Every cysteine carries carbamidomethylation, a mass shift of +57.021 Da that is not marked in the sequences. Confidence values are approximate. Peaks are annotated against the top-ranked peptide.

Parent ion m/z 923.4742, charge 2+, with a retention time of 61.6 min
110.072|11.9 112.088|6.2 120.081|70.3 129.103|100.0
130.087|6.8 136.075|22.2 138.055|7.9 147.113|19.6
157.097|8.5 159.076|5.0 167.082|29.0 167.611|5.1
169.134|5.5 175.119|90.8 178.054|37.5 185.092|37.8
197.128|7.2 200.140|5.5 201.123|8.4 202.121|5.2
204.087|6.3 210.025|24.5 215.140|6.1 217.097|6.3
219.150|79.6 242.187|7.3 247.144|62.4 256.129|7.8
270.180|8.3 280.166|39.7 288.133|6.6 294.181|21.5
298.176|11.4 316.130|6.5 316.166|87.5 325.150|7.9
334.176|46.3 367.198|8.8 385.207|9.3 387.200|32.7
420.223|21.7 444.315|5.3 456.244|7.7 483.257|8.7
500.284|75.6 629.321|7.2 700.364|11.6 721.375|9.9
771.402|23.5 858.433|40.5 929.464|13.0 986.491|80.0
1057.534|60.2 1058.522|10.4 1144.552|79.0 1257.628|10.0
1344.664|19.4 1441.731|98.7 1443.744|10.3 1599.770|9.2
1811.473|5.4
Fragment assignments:
y1	175.12
y4	500.28
y5	629.32
y6	700.36
y7	771.40
y8	858.43
y9	929.46
y10	986.49
y11	1057.53
y12	1144.55
y14	1344.66
y15	1441.73
y15^2	721.38
b2	247.14
b3	334.18
y4-NH3	483.26
b3-H2O	316.17
b4-H2O	387.20
a2	219.15
int(PS-CO)	157.10
int(SA)	159.08
int(PS-H2O)	167.08
int(PS)	185.09
int(SL)	201.12
int(SAP)	256.13
int(PSL-H2O)	280.17
int(PSL)	298.18
int(PSLS)	385.21
int(PSLSA)	456.24
imm(R-NH3)	112.09
imm(F)	120.08
Possible sequences:
- VFSAPSLSAGASAAEPLDR (confidence 99%)
Modified residues: none
Chemical formula: C80H128N22O28
Theoretical neutral mass: 1844.9268 Da
Taxon: Homo sapiens
Stretches of unproven order: V1-F2, S6-L7, P16-D18

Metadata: The specimen is from Homo sapiens. The peptide ions were fragmented by HCD.